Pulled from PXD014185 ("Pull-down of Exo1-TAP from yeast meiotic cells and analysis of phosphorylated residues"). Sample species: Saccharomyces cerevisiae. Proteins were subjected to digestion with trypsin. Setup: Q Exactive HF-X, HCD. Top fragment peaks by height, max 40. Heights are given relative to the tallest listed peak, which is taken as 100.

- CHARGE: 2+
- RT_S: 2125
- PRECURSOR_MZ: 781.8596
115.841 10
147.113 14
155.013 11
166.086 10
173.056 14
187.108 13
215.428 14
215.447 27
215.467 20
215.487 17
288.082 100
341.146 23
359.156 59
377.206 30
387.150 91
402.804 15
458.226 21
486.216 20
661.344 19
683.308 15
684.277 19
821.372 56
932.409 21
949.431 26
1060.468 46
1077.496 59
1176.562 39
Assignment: GDDVVQQC(+57.02)GNLTEK
Confidence: 99%
Mods: carbamidomethylation on C8
Monoisotopic mass: 1561.7042 Da
Error: +0.3 ppm
Measured neutral mass: 1561.705 Da
Peak labels: {"b3": 288.082, "b4": 387.150, "a4": 359.156, "y9": 1077.496, "y7": 821.372, "y9-NH3": 1060.468, "y10": 1176.562, "y3": 377.206, "y8": 949.431, "y8-NH3": 932.409, "a5": 458.226, "b5": 486.216, "y6": 661.344, "y1": 147.113, "b2": 173.056}